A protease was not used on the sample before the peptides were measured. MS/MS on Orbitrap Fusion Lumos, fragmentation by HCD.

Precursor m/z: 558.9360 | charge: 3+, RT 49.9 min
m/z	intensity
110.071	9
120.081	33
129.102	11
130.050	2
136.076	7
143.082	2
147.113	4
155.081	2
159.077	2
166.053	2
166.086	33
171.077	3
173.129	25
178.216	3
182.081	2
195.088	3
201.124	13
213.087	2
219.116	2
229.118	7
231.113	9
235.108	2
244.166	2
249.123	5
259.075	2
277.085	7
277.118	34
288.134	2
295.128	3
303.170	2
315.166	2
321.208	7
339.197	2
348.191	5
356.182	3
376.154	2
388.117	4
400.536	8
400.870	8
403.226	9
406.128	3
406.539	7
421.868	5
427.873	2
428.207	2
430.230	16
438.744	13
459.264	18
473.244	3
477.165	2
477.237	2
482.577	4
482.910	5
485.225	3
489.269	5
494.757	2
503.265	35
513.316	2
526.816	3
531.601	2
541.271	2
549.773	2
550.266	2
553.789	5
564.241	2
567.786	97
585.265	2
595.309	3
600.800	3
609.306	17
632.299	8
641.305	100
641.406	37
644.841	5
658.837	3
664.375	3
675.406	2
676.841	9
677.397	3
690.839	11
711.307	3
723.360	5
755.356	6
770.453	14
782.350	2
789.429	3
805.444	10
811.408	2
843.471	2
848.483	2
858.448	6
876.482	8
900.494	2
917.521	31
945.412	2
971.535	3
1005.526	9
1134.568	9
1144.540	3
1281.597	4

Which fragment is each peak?
- immonium H, 110.07
- immonium F, 120.08
- y1, 166.09
- b2, 195.09
- int. VE-CO, 201.12
- int. VE, 229.12
- int. EM(+15.99)-H2O, 259.08
- int. EM(+15.99), 277.09
- y2-H2O, 277.12
- y2, 295.13
- b6²⁺, 339.20
- int. EM(+15.99)V, 376.15
- int. EEM(+15.99)-H2O, 388.12
- b7²⁺, 403.23
- int. EEM(+15.99), 406.13
- b8-NH3²⁺, 430.23
- b8²⁺, 438.74
- int. AEEM(+15.99), 477.17
- y4-CH4SO, 477.24
- b9-NH3²⁺, 494.76
- b9²⁺, 503.27
- b10²⁺, 567.79
- b11-H2O²⁺, 632.30
- b11²⁺, 641.31
- b12²⁺, 690.84
- b13²⁺, 755.36
- b7, 805.44
- a8, 848.48
- b8, 876.48
- b9, 1005.53
- b10, 1134.57
- b11, 1281.60

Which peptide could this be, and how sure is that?
HGLRNVQAEEM(+15.99)VEF
Probability: 99%

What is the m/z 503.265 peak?
Assignment for m/z 503.265: b9²⁺, i.e. the first 9 residues (HGLRNVQAE), charge 2+.

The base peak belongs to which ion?
That's b11²⁺ at m/z 641.305, in other words the first 11 residues (HGLRNVQAEEM), charge 2+.